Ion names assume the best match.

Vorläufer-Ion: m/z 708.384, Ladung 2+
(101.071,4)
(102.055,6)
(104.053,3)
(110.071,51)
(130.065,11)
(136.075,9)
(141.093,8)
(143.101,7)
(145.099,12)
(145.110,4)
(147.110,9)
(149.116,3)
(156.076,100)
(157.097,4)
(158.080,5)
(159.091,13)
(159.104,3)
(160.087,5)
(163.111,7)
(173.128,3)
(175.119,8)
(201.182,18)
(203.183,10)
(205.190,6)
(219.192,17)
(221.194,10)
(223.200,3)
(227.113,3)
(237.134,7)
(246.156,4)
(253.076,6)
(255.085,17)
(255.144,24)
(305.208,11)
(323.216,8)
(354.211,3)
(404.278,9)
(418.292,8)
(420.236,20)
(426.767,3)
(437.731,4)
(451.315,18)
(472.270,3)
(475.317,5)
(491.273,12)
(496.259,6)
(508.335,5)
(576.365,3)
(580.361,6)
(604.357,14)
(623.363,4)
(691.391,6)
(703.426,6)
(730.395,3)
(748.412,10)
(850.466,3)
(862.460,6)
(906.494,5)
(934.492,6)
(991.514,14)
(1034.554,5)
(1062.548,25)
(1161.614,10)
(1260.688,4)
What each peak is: 156.076 (y1) | 255.144 (y2) | 354.211 (y3) | 420.236 (b1) | 491.273 (b2) | 604.357 (b3) | 691.391 (b4) | 748.412 (b5) | 934.492 (b6) | 991.514 (b7) | 1062.548 (b8) | 1161.614 (b9) | 1260.688 (b10) | 237.134 (y2-H2O) | 730.395 (b5-H2O) | 576.365 (a3) | 906.494 (a6) | 1034.554 (a8) | 110.071 (H immonium) | 159.091 (W immonium)
Candidate peptides:
1. (itraq8)-DALSGWGAVVH: confident
Modified residues: an iTRAQ 8-plex tag on the N-terminus; Elemental formula: C57[13C]7H98N17[15N]O18; Theoretical neutral mass: 1414.7512 Da; Matched intensity: 52%; Bond coverage: 10 of 10; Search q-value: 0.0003; From protein: Proteasome subunit beta (C7M84_010250, A0A3R7NZW3); Residues: 178-188; Order not shown by the fragments: none

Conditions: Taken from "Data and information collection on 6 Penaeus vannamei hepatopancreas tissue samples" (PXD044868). Sample origin: Penaeus vannamei. Digest: trypsin. The measurements were made on Q Exactive HF.